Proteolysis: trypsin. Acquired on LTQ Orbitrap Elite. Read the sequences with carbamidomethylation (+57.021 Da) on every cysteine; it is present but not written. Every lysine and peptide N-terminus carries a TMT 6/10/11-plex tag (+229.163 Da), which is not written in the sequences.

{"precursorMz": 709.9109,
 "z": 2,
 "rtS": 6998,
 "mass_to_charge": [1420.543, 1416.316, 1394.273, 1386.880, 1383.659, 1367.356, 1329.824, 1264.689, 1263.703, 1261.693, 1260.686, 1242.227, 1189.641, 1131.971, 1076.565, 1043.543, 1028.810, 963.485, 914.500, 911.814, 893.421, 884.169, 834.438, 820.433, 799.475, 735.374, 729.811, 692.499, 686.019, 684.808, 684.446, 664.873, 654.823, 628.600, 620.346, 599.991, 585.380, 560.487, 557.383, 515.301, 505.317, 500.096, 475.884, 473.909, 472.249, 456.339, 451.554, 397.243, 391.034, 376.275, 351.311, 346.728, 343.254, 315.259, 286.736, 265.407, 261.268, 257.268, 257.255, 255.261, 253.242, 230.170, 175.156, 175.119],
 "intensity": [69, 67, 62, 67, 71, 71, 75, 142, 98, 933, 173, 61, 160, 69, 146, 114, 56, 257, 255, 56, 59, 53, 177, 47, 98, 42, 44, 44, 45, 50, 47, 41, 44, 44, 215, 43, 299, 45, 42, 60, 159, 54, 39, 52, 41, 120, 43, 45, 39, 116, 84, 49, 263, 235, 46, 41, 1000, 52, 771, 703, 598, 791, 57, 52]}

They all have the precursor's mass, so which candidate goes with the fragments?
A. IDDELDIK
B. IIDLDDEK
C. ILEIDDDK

IIDLDDEK, candidate B. Counting the matched b and y ions gives 4 for A, 12 for B and 8 for C.

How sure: probable, 95%
Labelled peaks:
230.170  whole tag
315.259  a(1)
343.254  b(1)
376.275  y(1)
456.339  b(2)
505.317  y(2)
620.346  y(3)
684.446  b(4)
735.374  y(4)
799.475  b(5)
914.500  b(6)
963.485  y(6)
1043.543  b(7)
1076.565  y(7)